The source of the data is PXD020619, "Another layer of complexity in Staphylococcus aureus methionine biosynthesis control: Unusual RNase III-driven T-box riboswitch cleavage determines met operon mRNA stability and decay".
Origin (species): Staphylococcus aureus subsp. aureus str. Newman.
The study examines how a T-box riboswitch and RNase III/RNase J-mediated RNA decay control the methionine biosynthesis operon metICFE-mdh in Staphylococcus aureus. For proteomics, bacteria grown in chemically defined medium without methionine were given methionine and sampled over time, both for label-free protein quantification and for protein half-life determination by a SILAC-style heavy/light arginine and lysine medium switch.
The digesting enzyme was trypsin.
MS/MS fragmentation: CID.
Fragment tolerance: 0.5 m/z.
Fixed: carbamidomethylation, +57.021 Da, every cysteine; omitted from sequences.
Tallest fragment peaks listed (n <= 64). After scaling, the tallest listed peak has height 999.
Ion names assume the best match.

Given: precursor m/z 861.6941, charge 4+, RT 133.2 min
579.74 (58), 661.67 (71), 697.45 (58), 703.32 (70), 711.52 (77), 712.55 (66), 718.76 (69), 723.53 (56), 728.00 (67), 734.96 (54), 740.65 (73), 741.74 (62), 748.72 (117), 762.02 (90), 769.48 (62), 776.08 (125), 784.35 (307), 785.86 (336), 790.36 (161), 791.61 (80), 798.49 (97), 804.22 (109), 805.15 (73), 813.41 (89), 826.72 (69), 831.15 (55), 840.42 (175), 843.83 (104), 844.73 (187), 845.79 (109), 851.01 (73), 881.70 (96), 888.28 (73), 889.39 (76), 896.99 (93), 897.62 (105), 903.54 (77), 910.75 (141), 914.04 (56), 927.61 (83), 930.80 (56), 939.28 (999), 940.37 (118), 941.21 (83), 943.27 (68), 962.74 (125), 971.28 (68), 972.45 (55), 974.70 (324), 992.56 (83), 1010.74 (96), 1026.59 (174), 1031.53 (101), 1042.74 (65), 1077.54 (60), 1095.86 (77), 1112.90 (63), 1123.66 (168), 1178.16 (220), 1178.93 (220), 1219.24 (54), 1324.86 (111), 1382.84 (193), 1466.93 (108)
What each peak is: none
Call: unknown
Precursor neutral mass: 3442.747 Da